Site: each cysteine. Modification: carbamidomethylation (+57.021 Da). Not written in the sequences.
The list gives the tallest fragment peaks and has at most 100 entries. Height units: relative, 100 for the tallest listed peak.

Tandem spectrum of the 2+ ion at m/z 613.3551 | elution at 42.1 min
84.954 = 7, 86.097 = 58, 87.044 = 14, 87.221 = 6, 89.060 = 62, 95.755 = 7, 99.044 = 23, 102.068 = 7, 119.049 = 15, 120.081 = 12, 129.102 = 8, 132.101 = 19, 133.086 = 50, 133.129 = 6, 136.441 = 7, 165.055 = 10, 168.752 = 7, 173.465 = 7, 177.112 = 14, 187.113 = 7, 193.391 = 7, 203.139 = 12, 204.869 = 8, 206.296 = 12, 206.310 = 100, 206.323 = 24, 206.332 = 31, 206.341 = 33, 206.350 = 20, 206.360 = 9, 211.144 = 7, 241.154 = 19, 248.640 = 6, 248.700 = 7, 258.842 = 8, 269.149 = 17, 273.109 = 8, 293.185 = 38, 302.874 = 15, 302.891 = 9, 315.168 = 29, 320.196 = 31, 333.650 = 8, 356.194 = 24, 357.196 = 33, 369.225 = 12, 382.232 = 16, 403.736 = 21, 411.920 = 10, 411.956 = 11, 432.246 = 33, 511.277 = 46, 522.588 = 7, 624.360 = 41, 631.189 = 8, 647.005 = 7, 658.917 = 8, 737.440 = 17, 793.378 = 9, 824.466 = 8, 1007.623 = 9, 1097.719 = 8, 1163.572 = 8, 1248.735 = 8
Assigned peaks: [(86.097, "imm. L/I"), (132.101, "y1"), (203.139, "y2"), (241.154, "a2"), (269.149, "b2"), (382.232, "b3"), (511.277, "b4"), (624.360, "b5"), (737.440, "b6"), (824.466, "b7")]
Proposed peptides:
1. [Delta:H(2)C(2)]-ELIEIISGAAAL - 90%
Precursor mass error: -0.7 ppm | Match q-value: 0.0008 | Measured neutral mass: 1224.696 Da

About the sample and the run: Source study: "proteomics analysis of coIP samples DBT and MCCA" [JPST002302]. Organism of origin: Mus musculus. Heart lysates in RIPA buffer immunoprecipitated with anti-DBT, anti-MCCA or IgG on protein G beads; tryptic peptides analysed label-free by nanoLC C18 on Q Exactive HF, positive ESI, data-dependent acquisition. The sample: treatment: anti-MCCA antibody pull-down. Proteolytic enzyme: trypsin. Dissociation method: HCD.